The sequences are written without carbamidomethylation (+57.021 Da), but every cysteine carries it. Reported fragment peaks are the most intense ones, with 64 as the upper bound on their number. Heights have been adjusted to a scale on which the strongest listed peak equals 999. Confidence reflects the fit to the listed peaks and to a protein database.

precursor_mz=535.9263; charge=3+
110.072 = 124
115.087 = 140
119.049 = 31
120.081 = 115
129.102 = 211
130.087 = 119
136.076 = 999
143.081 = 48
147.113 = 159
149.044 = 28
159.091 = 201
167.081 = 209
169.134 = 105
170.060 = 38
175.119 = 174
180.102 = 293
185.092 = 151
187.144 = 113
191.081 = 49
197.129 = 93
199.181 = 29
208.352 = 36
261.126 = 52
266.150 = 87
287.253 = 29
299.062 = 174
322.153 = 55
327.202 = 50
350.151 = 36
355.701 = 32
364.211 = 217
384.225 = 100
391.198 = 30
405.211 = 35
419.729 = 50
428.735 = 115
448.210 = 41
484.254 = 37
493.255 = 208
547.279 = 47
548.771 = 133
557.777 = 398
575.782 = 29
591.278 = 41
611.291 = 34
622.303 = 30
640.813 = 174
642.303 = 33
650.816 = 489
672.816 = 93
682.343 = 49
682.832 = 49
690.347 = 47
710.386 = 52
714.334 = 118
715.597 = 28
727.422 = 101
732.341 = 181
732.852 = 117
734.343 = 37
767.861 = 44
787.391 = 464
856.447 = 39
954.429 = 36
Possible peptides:
#1 AAYWEEEPAEVRR, 0.99
Modified residues: none; Formula: C71H104N20O23; Calculated mass: 1604.7583 Da; Explained intensity: 49%; Bond coverage: 8 of 12; Protein's organism: Homo sapiens; Order not shown by the fragments: P8-R12
Ions assigned: {"115.087": "a2+", "136.076": "immonium Y", "143.081": "b2+", "159.091": "immonium W", "175.119": "y1+", "322.153": "internal YW-CO", "350.151": "internal YW", "355.701": "y6-NH3++", "364.211": "y6++", "419.729": "y7-H2O++", "428.735": "y7++", "484.254": "y8-H2O++", "493.255": "y8++", "548.771": "y9-H2O++", "557.777": "y9++", "642.303": "y10-NH3++", "650.816": "y10++", "710.386": "y6-NH3+", "727.422": "y6+", "732.341": "y11++", "767.861": "y12++", "856.447": "y7+"}

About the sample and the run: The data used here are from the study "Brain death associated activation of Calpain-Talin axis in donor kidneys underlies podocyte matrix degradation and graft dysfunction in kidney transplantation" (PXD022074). The sample originates from Homo sapiens. Conditions of this sample: run type: fraction series; material: kidney cortex biopsy, pooled; fraction: gel slice 06. Digestion: trypsin. MS used: Q Exactive HF.